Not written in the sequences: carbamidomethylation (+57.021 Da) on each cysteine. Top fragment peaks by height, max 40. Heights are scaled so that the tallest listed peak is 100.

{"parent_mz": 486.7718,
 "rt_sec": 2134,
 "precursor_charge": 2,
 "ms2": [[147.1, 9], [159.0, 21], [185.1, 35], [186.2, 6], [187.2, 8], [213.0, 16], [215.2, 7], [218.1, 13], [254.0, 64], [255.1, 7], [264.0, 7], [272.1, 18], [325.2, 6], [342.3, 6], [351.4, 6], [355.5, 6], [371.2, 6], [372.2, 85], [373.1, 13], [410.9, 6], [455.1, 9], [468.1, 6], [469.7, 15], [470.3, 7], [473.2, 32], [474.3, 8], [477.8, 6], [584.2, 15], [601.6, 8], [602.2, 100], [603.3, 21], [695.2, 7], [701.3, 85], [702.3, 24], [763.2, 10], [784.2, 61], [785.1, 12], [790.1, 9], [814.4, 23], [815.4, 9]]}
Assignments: y1 at 147.1, y2 at 218.1, y4 at 372.2, y5 at 473.2, y6 at 602.2, y7 at 701.3, y8 at 814.4, b2 at 159.0, b3 at 272.1, b4 at 371.2, y5-H2O at 455.1, y6-H2O at 584.2, b3-H2O at 254.0, precursor-H2O²⁺ at 477.8, y4 M+1 at 373.1, y5 M+1 at 474.3, y6 M+1 at 603.3, y7 M+1 at 702.3, y8 M+1 at 815.4
Shortlist:
* GTLVETPGAK, probability 0.99
PTMs: none
Formula: C42H73N11O15
Theoretical neutral mass: 971.5288 Da
Precursor error: +0.3 ppm
Cleavages seen: 7 of 9
Precursor neutral mass: 971.529 Da

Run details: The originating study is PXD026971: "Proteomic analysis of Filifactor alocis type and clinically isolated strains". Organism(s): Filifactor alocis. enzyme=trypsin. Mass spectrometer: Orbitrap Fusion. Fragmentation method: HCD. Fragment tolerance: 0.5 m/z.